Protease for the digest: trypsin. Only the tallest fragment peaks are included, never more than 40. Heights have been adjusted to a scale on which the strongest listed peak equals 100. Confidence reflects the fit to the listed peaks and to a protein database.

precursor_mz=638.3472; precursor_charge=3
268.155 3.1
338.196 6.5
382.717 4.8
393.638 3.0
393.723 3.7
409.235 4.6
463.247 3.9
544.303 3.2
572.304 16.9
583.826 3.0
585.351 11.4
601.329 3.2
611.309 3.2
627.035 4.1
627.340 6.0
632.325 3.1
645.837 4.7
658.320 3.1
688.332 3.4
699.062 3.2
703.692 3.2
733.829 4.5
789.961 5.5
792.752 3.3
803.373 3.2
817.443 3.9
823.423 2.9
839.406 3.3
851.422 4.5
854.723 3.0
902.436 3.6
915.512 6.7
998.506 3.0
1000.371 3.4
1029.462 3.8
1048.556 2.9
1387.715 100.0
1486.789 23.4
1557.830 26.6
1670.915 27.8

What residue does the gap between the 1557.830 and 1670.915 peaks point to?
For a gap of 113.085, the match is leucine or isoleucine (L/I), with residue mass 113.084.

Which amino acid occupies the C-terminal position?
Residue: lysine (K).

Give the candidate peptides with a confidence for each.
* ELLAVPFPMSKDPEVLK	99%

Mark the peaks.
b4-H2O: 409.235
y10++: 572.304
y5: 585.351
y11++: 645.837
y8: 915.512
y12: 1387.715
y13: 1486.789
y14: 1557.830
y15: 1670.915

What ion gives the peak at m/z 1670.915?
The ion observed at m/z 1670.915 is y15. It represents the last 15 residues (LAVPFPMSKDPEVLK), charge 1+.

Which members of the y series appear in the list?
y5, y8, y10, y11, y12, y13, y14 and y15.

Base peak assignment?
mz=1387.715; ion=y12; description=the last 12 residues (PFPMSKDPEVLK), charge 1+